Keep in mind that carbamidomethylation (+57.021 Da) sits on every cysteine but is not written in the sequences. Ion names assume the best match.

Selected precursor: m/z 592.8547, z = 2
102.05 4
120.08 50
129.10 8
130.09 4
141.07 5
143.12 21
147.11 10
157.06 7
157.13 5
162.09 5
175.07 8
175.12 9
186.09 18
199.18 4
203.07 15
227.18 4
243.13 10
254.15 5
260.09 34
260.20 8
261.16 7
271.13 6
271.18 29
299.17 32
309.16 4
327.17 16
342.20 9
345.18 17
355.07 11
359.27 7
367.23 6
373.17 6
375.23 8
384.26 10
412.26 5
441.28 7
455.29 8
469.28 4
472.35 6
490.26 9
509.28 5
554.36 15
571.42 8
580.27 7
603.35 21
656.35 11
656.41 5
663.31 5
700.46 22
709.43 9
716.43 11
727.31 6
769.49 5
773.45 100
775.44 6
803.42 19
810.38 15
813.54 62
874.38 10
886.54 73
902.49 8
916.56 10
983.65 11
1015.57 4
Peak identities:
* 175.12 = y(1)
* 186.09 = b(3)
* 271.18 = a(4)
* 299.17 = b(4)
* 342.20 = int(ILD)
* 375.23 = y(3)
* 384.26 = a(5)
* 412.26 = b(5)
* 455.29 = int(ILDI)
* 469.28 = b(6)
* 490.26 = y(4)
* 603.35 = y(5)
* 716.43 = y(6)
* 773.45 = y(7)
* 886.54 = y(8)
Putative peptide: GGAILGILDISR
Assignment confidence: 0.99
Other candidates: -
Modified residues: none
Formula: C52H93N15O16
Calculated monoisotopic mass: 1183.6925 Da
Precursor mass error: +2.0 ppm
Precursor neutral mass: 1183.695 Da
Order not shown by the fragments: G1-A3, I10-S11

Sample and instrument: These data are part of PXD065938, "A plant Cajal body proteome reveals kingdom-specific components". The sample was sourced from Nicotiana benthamiana. Recorded for this sample: material: leaf nuclear fractions and isolated Cajal bodies; extract: fluorescence-activated sorted nuclei and particles, crosslink reversed; method: label-free, Orbitrap Exploris 480, top20 HCD; pooled peak list. The protease here was trypsin. These are deconvoluted peaks, so an ion of higher charge, the precursor included, can appear at its 1+ m/z.